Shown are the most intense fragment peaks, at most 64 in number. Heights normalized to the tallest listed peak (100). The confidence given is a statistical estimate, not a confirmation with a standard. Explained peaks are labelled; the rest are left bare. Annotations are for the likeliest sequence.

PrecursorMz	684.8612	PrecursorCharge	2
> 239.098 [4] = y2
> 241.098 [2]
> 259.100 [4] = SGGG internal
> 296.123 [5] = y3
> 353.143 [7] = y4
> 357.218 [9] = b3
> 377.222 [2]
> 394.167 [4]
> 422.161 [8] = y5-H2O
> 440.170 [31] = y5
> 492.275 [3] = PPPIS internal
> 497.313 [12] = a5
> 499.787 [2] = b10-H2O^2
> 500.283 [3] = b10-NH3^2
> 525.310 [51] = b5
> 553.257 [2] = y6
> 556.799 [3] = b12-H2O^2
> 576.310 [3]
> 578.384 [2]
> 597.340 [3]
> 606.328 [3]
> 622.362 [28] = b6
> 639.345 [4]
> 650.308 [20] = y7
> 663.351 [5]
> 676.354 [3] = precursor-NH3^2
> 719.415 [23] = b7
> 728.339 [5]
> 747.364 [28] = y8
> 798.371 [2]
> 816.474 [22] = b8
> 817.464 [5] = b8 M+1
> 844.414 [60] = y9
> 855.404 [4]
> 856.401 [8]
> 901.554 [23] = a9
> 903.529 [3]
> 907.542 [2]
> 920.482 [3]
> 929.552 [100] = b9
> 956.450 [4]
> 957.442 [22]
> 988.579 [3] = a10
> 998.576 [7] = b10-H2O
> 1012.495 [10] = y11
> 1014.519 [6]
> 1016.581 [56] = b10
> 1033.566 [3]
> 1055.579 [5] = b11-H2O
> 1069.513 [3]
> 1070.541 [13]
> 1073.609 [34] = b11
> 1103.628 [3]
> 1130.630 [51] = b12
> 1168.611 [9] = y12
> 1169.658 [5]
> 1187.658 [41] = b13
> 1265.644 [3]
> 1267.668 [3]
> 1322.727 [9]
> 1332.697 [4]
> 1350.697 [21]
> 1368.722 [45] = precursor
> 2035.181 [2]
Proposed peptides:
#1 SLRPAPPPISGGGY (near certain, 99%)
Mods: none
Chemical formula: C62H97N17O18
Calculated monoisotopic mass: 1367.7197 Da
Mass error: -8.7 ppm
Share of listed intensity explained: 82%
Protein's organism: Homo sapiens
Neutral mass: 1367.708 Da

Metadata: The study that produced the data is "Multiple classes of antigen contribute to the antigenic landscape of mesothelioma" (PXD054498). Source species: Homo sapiens. The peptides were analyzed without enzymatic digestion. The mass spectrometer used for acquisition was Bruker Daltonics timsTOF series.